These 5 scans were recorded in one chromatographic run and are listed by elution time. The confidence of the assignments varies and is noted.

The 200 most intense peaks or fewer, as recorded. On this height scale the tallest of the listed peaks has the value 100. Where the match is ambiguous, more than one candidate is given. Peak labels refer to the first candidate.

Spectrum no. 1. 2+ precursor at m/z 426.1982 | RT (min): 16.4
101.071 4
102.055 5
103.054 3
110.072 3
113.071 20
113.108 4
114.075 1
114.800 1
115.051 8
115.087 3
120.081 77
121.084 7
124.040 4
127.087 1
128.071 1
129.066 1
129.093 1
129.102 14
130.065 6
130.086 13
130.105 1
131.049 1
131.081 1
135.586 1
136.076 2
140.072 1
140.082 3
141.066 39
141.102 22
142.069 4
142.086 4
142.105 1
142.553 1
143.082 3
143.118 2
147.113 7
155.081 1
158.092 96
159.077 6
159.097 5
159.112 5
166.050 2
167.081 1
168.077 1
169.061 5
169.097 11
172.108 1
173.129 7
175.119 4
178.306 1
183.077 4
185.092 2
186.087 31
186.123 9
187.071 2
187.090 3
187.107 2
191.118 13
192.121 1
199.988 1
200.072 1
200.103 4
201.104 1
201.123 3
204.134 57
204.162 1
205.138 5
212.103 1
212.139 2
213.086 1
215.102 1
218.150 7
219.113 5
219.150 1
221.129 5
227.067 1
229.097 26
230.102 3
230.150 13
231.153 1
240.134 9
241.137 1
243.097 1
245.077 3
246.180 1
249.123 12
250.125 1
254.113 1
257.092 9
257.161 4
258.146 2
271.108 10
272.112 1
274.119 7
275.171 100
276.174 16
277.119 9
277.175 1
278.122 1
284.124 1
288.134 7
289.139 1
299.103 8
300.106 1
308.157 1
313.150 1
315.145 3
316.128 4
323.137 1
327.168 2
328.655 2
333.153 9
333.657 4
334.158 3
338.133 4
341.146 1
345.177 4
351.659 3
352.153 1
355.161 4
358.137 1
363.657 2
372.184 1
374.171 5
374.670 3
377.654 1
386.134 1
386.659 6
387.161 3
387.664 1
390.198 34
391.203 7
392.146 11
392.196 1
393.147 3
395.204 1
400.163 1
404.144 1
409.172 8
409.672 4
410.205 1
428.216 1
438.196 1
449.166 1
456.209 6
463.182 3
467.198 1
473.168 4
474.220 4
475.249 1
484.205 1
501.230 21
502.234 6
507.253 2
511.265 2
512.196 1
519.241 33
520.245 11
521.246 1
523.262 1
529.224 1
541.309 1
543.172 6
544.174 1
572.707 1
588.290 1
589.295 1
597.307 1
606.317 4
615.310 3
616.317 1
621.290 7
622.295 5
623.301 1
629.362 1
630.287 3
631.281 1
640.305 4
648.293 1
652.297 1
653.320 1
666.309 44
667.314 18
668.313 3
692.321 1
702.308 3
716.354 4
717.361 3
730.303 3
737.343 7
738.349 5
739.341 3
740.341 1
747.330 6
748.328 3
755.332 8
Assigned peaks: 204.134: y_1; 275.171: y_2; 390.198: y_3; 519.241: y_4; 666.309: y_5; 737.343: y_6; 186.087: b_2; 333.153: b_3; 186.123: y_1-H2O; 187.107: y_1-NH3; 257.161: y_2-H2O; 258.146: y_2-NH3; 372.184: y_3-H2O; 501.230: y_4-H2O; 648.293: y_5-H2O; 168.077: b_2-H2O; 169.061: b_2-NH3; 315.145: b_3-H2O; 316.128: b_3-NH3; 158.092: a_2; 159.077: internal-DA-CO; 187.071: internal-DA; 191.118: internal-AF-CO; 219.113: internal-AF; 227.067: internal-ED-H2O; 245.077: internal-ED; 249.123: internal-FE-CO; 277.119: internal-FE; 392.146: internal-FED; 463.182: internal-AFED; 102.055: immonium E; 120.081: immonium F; 121.084: immonium F iso1; 159.097: a_2 iso1; 187.090: b_2 iso1; 192.121: internal-AF-CO iso1; 205.138: y_1 iso1; 250.125: internal-FE-CO iso1; 276.174: y_2 iso1; 278.122: internal-FE iso1; 334.158: b_3 iso1; 391.203: y_3 iso1; 393.147: internal-FED iso1; 502.234: y_4-H2O iso1; 520.245: y_4 iso1; 521.246: y_4 iso2; 667.314: y_5 iso1; 668.313: y_5 iso2; 738.349: y_6 iso1
Top hit: NAFEDAK(+57.02)
Confidence: 0.55
Close rivals: NAFED(+57.02)AK (confidence 0.05)
Measured neutral mass: 850.382 Da

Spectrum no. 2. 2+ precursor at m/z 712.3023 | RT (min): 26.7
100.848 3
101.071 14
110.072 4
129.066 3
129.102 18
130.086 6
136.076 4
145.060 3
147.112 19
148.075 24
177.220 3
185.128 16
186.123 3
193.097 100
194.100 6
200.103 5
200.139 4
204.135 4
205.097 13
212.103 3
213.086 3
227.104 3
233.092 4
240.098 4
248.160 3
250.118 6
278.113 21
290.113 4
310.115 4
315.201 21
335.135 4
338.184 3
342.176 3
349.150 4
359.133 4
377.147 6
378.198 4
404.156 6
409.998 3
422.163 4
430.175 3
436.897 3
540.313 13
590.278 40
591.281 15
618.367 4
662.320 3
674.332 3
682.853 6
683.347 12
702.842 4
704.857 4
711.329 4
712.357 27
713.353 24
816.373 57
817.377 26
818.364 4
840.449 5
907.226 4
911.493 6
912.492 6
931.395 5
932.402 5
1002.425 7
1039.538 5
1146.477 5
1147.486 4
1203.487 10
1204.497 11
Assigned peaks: 147.112: y_1; 204.135: y_2; 378.198: y_4; 590.278: y_6; 816.373: y_8; 1002.425: y_10; 1146.477: y_12; 278.113: b_2; 335.135: b_3; 422.163: b_4; 129.102: y_1-H2O; 130.086: y_1-NH3; 186.123: y_2-H2O; 404.156: b_4-H2O; 193.097: a_1; 250.118: a_2; 145.060: internal-GS; 213.086: internal-DP; 227.104: internal-PE; 136.076: immonium Y; 194.100: a_1 iso1; 591.281: y_6 iso1; 817.377: y_8 iso1; 1147.486: y_12 iso1
Top hit: (+57.02)-YGGSADPEPDSSGK
Confidence: 0.70
Measured neutral mass: 1422.590 Da

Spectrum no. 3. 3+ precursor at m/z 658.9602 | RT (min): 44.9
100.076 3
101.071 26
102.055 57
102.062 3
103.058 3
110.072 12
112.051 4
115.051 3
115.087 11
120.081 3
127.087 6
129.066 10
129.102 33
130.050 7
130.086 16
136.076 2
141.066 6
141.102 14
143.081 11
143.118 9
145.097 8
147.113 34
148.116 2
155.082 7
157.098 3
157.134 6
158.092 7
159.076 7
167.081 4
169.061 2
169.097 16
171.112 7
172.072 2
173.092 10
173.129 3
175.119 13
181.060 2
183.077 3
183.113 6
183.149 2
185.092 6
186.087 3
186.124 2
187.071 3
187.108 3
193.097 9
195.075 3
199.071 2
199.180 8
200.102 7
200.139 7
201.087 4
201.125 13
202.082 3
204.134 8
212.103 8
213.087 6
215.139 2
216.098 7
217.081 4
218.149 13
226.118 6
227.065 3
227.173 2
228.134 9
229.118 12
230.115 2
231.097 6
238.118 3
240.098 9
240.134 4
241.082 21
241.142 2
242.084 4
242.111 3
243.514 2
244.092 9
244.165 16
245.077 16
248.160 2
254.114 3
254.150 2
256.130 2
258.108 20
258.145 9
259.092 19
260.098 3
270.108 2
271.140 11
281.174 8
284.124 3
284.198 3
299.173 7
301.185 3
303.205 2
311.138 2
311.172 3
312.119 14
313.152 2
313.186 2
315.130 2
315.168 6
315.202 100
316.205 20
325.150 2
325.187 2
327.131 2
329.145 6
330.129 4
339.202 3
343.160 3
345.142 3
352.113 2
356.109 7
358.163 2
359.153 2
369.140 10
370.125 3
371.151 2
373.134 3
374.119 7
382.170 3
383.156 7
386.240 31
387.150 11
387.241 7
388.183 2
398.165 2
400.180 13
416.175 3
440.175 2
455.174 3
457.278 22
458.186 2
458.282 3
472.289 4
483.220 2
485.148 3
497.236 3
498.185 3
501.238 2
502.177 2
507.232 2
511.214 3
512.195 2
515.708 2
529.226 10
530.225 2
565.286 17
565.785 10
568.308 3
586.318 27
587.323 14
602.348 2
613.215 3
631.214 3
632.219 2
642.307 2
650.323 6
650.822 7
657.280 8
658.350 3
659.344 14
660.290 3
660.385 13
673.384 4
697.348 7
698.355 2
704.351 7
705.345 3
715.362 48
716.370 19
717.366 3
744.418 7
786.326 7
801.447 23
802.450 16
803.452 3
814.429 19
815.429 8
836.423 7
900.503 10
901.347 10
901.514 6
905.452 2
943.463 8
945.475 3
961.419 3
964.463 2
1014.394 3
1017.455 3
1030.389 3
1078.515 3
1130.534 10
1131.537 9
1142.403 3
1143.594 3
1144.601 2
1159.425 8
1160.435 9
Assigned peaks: 147.113: y_1; 218.149: y_2; 315.202: y_3; 386.240: y_4; 457.278: y_5; 586.318: y_6; 715.362: y_7; 814.429: y_8; 943.463: y_9; 143.081: b_2; 271.140: b_3; 400.180: b_4; 529.226: b_5; 657.280: b_6; 786.326: b_7; 901.347: b_8; 1030.389: b_9; 1159.425: b_10; 129.102: y_1-H2O; 130.086: y_1-NH3; 200.139: y_2-H2O; 201.125: y_2-NH3; 568.308: y_6-H2O; 697.348: y_7-H2O; 254.114: b_3-NH3; 382.170: b_4-H2O; 383.156: b_4-NH3; 511.214: b_5-H2O; 512.195: b_5-NH3; 1142.403: b_10-NH3; 115.087: a_2; 240.134: internal-AAP; 311.172: internal-AAPA; 312.119: internal-EEA-H2O; 329.145: internal-AQE; 330.129: internal-EEA; 356.109: internal-EDE-H2O; 369.140: internal-QEE-H2O; 373.134: internal-QED; 374.119: internal-EDE; 387.150: internal-QEE; 458.186: internal-AQEE; 502.177: internal-EQED; 101.071: immonium Q; 102.055: immonium E; 103.058: immonium E iso1; 148.116: y_1 iso1; 316.205: y_3 iso1; 387.241: y_4 iso1; 458.282: y_5 iso1; 530.225: b_5 iso1; 587.323: y_6 iso1; 698.355: y_7-H2O iso1; 716.370: y_7 iso1; 815.429: y_8 iso1; 1160.435: b_10 iso1
Top hit: AAQEEQEDEEVEEAAPAK isolated at M+2
Confidence: 0.99
Modifications: none | Molecular formula: C80H125N21O37 | Backbone bonds with an ion: 16 of 17 | Species: Chlorella vulgaris | Measured neutral mass: 1973.859 Da (M+2 peak)

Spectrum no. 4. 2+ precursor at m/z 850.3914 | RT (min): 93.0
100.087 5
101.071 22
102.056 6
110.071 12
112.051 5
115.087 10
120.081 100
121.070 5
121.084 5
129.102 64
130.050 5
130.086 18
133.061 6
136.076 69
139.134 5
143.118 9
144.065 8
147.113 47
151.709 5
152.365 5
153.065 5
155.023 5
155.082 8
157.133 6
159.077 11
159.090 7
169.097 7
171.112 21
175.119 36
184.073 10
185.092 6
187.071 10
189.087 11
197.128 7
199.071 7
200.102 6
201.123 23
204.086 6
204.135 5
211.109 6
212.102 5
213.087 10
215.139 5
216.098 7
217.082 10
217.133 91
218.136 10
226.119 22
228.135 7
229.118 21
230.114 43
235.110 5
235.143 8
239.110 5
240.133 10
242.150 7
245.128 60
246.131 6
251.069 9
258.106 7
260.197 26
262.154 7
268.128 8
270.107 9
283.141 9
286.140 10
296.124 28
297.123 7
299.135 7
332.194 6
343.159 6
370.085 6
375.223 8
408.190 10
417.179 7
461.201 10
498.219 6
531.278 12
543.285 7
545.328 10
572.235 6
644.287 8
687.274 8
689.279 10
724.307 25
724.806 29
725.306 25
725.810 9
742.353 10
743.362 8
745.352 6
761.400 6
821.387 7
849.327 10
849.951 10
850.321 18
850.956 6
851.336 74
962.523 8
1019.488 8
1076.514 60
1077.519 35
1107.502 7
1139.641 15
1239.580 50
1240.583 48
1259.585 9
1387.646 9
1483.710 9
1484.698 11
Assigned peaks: 147.113: y_1; 260.197: y_2; 375.223: y_3; 545.328: y_5; 761.400: y_7; 1019.488: y_10; 1076.514: y_11; 1239.580: y_12; 1483.710: y_14; 742.353: y_14^2; 217.082: b_2; 461.201: b_4; 129.102: y_1-H2O; 130.086: y_1-NH3; 199.071: b_2-H2O; 296.124: b_3-H2O; 189.087: a_2; 286.140: a_3; 408.190: internal-PFY; 120.081: immonium F; 136.076: immonium Y; 121.084: immonium F iso1; 1077.519: y_11 iso1; 1240.583: y_12 iso1
Top hit: DTPFYGGSNTN(+0.98)GIDIK
Confidence: 0.95
Modifications: deamidation on N11 | Molecular formula: C74H110N18O28 | Backbone bonds with an ion: 9 of 15 | Species: Chlorella vulgaris | Measured neutral mass: 1698.768 Da

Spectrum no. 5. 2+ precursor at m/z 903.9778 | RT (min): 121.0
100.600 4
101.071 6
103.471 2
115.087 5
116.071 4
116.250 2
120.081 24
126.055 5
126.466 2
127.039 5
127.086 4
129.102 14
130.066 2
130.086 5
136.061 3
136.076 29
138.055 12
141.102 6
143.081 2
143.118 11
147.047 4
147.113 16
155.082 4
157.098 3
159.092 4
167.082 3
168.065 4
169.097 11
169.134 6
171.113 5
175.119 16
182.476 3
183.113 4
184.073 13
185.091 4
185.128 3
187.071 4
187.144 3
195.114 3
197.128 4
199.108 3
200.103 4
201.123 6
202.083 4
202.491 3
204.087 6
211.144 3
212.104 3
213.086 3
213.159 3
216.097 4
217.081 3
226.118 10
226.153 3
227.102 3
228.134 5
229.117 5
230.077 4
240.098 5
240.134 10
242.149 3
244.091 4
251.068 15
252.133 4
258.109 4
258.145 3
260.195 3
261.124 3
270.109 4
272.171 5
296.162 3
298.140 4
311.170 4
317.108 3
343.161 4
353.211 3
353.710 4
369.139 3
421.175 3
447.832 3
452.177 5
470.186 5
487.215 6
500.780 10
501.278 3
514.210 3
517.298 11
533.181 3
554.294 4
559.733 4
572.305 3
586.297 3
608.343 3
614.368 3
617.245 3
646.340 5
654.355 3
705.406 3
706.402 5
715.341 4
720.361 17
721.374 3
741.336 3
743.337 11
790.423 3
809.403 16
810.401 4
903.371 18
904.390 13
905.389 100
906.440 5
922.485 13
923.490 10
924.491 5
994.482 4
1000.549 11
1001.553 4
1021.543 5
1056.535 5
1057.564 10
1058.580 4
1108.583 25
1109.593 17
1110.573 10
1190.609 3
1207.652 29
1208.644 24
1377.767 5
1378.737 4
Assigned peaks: 147.113: y_1; 260.195: y_2; 517.298: y_4; 646.340: y_5; 809.403: y_6; 922.485: y_7; 1021.543: y_8; 1108.583: y_9; 1207.652: y_10; 1377.767: y_12; 790.423: y_14^2; 228.134: b_2; 343.161: b_3; 487.215: b_5; 129.102: y_1-H2O; 130.086: y_1-NH3; 470.186: b_5-NH3; 240.134: internal-SGI-H2O; 258.145: internal-SGI; 317.108: internal-NN(+0.98)S; 101.071: immonium Q; 136.076: immonium Y; 810.401: y_6 iso1; 923.490: y_7 iso1; 924.491: y_7 iso2; 1109.593: y_9 iso1
Top hit: LNN(+0.98)SGIVSVLYEQELK
Confidence: 0.50
Close rivals: LN(+0.98)NSGIVSVLYEQELK (confidence 0.50)
Species: Chlorella vulgaris | Measured neutral mass: 1805.941 Da

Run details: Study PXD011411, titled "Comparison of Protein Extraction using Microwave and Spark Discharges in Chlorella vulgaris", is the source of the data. In terms of species, the sample is from Chlorella vulgaris. Sample details: material: whole cells; treatment: spark discharge; extract: pellet; time: directly processed. Proteolytic enzyme: trypsin. Instrument and fragmentation method: Q Exactive, HCD.